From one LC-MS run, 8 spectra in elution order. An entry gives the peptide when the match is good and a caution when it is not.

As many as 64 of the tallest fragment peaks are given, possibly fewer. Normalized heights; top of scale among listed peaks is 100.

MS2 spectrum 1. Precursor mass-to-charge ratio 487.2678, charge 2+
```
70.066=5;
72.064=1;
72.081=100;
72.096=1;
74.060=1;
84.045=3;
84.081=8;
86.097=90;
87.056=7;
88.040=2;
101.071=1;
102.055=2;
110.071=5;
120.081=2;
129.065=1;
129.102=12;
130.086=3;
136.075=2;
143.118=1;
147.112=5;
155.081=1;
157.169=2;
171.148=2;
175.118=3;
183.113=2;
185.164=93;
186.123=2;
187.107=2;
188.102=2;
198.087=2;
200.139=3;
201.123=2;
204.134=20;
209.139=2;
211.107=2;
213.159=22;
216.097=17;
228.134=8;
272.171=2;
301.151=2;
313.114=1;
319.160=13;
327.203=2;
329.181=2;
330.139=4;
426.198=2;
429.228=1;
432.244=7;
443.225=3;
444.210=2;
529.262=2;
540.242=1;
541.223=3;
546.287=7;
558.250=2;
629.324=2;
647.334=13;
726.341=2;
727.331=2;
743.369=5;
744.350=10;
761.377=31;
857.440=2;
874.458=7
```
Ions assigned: no assignments
Ranking: unknown
Measured neutral mass: 972.521 Da

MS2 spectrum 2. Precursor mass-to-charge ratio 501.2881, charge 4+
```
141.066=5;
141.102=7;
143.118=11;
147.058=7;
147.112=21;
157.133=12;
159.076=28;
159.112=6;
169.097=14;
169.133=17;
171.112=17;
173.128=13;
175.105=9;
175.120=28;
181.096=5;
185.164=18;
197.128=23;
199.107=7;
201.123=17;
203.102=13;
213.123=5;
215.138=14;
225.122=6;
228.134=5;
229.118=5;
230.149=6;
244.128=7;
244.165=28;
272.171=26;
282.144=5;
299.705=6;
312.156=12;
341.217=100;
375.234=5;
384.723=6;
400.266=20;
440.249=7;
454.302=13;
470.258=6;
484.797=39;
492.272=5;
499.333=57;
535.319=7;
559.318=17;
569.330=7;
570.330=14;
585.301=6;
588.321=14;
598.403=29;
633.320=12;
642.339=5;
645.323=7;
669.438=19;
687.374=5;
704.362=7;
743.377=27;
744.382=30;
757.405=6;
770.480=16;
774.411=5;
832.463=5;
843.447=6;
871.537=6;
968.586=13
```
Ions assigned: no assignments
Ranking: none found
Measured neutral mass: 2001.123 Da

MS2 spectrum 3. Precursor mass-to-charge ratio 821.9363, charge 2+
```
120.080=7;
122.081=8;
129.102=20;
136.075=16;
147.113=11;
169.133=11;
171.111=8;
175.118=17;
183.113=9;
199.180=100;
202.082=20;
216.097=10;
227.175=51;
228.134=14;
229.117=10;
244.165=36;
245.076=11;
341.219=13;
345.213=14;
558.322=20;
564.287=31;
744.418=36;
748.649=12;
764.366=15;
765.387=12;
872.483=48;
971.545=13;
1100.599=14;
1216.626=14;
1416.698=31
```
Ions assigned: no assignments
Ranking: not identified
Measured neutral mass: 1641.858 Da

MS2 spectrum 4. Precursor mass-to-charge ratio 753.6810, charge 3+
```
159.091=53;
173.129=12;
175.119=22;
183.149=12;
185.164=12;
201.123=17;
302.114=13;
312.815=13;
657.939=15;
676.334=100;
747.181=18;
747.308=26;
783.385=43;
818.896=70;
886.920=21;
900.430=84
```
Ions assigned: no assignments
Ranking: no confident match
Measured neutral mass: 2258.021 Da

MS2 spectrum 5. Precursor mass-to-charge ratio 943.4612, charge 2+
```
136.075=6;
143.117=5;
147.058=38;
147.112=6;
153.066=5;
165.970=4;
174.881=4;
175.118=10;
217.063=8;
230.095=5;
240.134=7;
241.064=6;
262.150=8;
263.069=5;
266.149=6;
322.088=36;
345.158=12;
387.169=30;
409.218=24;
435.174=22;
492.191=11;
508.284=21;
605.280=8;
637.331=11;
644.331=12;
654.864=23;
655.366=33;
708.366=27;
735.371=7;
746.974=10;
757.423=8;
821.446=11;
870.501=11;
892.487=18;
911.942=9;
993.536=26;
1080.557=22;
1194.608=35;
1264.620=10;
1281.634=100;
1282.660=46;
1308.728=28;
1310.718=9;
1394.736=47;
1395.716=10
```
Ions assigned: a2 143.117; y1 175.118; y2 262.150; int(C[Propionamide]M[Oxidation]) 322.088; b3 345.158; y3 409.218; int(C[Propionamide]M[Oxidation]I) 435.174; b4 492.191; y4 508.284; b5 605.280; y5 637.331; y6 708.366; y7 821.446; y8 892.487; y9 993.536; y10 1080.557; y11 1194.608; y12-NH3 1264.620; y12 1281.634; y13 1394.736
Ranking: {"AVC[Propionamide]M[Oxidation]ISNSTAIAEVFSR": 0.70, "anything else": 0.30}
Measured neutral mass: 1884.908 Da

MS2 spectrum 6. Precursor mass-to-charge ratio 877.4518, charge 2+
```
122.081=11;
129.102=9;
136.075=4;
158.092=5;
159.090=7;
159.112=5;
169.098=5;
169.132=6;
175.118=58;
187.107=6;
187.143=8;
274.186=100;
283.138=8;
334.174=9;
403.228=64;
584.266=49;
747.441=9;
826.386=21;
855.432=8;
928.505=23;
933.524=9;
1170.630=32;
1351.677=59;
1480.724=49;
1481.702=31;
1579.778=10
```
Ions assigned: no assignments
Ranking: unknown
Measured neutral mass: 1752.889 Da

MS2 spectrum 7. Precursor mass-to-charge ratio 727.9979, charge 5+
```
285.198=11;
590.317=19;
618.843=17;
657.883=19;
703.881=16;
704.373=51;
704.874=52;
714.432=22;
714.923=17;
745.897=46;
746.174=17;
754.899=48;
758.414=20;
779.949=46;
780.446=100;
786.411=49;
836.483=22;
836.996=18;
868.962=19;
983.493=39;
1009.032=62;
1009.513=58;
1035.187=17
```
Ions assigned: no assignments
Ranking: unknown
Measured neutral mass: 3634.953 Da

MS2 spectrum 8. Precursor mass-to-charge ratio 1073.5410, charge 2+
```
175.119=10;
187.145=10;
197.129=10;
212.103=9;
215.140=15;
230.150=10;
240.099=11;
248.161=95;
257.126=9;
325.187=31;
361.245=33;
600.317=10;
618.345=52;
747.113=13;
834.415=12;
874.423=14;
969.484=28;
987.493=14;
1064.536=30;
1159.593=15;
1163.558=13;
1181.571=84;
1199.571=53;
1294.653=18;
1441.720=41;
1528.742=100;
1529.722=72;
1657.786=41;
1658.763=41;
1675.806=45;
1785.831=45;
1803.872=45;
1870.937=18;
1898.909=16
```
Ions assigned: no assignments
Ranking: no peptide assigned
Measured neutral mass: 2145.067 Da

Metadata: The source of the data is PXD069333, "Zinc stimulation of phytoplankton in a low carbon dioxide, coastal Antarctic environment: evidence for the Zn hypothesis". Shipboard incubation experiments with natural coastal Antarctic phytoplankton communities tested whether zinc, iron and vitamin B12 limit growth. Seawater was amended with iron, zinc, B12, combinations, or the iron chelator desferrioxamine B, and the biomass was analysed by metaproteomics to detect zinc and iron stress proteins. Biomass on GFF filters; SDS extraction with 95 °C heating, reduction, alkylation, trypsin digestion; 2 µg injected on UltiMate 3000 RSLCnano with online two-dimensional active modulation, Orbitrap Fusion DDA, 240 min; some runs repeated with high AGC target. Sample conditions: organism: marine phytoplankton community (marine metagenome); material: seawater particulate biomass on GFF filter; setting: coastal Antarctic surface ocean, shipboard incubation; treatment: zinc. Peptides were produced with trypsin as the protease. Acquired on Orbitrap Fusion.